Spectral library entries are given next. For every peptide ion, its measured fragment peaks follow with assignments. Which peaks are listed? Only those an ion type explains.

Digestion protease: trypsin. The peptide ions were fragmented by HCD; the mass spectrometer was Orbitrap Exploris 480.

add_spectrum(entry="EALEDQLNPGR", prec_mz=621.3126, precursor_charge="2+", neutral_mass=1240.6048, peaks=[(102.056, 106, "a1"), (155.081, 44, "internal PG"), (173.093, 243, "a2"), (175.120, 114, "y1"), (183.077, 121, "b2-H2O"), (201.088, 469, "b2"), (215.141, 83, "internal LE-CO"), (232.142, 53, "y2"), (243.134, 213, "internal LE"), (244.094, 50, "internal DQ"), (296.162, 153, "b3-H2O"), (312.167, 67, "y3-NH3"), (314.173, 151, "b3"), (329.195, 891, "y3"), (355.128, 76, "internal EDQ-H2O"), (358.163, 108, "internal LED"), (373.138, 58, "internal EDQ"), (425.207, 96, "b4-H2O"), (443.238, 604, "y4"), (486.222, 45, "internal LEDQ"), (540.236, 93, "b5-H2O"), (556.324, 453, "y5"), (667.357, 106, "y6-NH3"), (668.292, 38, "b6-H2O"), (684.381, 407, "y6"), (686.303, 37, "b6"), (782.384, 85, "y7-NH3"), (799.410, 999, "y7"), (910.448, 87, "y8-H2O"), (911.430, 83, "y8-NH3"), (928.454, 849, "y8"), (1041.538, 279, "y9")])
Probability: 0.99